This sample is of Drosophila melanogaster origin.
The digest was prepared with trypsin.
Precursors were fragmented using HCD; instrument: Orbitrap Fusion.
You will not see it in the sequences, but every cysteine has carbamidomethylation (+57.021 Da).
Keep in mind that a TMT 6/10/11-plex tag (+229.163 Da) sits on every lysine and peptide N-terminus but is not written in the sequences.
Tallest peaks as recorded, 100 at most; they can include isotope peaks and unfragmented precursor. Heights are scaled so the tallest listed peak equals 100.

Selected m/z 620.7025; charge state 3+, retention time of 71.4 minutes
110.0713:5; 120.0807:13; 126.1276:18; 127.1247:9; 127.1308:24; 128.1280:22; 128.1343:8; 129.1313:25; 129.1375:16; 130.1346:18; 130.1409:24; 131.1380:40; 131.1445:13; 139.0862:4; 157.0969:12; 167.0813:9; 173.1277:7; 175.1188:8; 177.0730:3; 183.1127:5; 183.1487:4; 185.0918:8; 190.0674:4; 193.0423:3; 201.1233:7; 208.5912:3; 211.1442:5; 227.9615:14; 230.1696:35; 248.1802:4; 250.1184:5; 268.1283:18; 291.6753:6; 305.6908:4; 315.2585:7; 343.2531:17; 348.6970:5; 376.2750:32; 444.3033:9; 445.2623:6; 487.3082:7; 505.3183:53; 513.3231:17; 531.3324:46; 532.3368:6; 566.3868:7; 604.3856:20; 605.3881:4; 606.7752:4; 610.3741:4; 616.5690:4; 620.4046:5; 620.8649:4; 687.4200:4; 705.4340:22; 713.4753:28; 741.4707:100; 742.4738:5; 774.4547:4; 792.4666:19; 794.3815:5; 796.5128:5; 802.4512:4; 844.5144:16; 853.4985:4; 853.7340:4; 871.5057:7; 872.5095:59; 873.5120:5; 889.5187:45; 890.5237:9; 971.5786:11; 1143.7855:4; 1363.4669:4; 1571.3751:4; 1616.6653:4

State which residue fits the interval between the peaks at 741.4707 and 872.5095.
The spacing of 131.0388 matches methionine (M), whose residue mass is 131.0405.

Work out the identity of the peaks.
b5 (741.4707), b6 (872.5095), y2 (505.3183), b3 (531.3324), y6 (889.5187), reporter (131.1380), cleaved tag (230.1696), y1 (376.2750), a5 (713.4753), reporter (129.1313), reporter (130.1409), reporter (127.1308), y4 (705.4340), reporter (128.1280), y3 (604.3856), y5 (792.4666), reporter (130.1346), reporter (126.1276), b3-H2O (513.3231), b1 (343.2531), reporter (129.1375), a6 (844.5144), reporter (131.1445), int. SP-CO (157.0969), b7 (971.5786), b2 (444.3033), int. SP-H2O (167.0813), y6 13C (890.5237), reporter (127.1247), reporter (128.1343), int. SP (185.0918), y2-H2O (487.3082), int. TV-CO (173.1277), a1 (315.2585), y6-H2O (871.5057), int. TV (201.1233), b3 13C (532.3368), y6++ (445.2623), b5 13C (742.4738), b6 13C (873.5120), int. TV-H2O (183.1127), int. PL (211.1442), int. PL-CO (183.1487), b4-H2O (610.3741), y4-H2O (687.4200), y5-H2O (774.4547), y3 13C (605.3881)

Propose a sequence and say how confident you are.
ITSPLMVPSTVEK [99%]

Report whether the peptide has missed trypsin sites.
No site was missed.

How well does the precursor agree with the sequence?
Taking 620.7021 as the calculated m/z, the error equals +0.7 ppm.